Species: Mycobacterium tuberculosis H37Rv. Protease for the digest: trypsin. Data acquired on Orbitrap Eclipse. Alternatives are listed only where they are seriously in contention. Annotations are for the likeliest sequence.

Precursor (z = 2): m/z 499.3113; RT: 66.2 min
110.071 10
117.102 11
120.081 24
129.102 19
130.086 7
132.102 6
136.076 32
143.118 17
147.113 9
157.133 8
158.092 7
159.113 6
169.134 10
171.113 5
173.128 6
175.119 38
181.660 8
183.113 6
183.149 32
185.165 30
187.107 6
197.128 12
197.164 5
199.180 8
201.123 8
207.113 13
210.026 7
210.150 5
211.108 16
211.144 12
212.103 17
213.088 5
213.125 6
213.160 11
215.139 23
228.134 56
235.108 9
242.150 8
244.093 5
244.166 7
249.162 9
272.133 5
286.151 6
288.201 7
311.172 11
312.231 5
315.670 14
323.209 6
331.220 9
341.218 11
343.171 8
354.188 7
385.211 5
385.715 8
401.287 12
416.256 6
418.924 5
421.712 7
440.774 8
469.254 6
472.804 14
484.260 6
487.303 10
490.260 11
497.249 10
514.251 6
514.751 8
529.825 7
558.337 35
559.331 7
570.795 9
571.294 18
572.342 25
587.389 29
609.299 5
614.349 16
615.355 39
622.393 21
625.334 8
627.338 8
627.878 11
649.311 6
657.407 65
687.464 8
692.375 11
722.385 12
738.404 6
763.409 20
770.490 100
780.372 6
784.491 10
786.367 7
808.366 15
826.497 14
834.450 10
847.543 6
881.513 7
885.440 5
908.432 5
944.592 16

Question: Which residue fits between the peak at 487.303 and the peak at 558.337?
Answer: Gap: 71.034 | Match: alanine (A) | Residue mass: 71.037

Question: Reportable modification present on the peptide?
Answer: No modification to report.

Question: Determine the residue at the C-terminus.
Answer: That is arginine (R).

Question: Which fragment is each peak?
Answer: 175.119: y(1) +R | 487.303: y(4) +ALQ | 558.337: y(5) +A | 657.407: y(6) +V | 770.490: y(7) +I | 228.134: b(2) +VQ | 341.218: b(3) +I | 158.092: y(1)-NH3 | 286.151: y(2)-NH3 | 881.513: y(8)-NH3 | 211.108: b(2)-NH3 | 323.209: b(3)-H2O | 242.150: internal-VAA

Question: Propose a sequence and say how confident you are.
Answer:
1) VQIVAALQR - 99%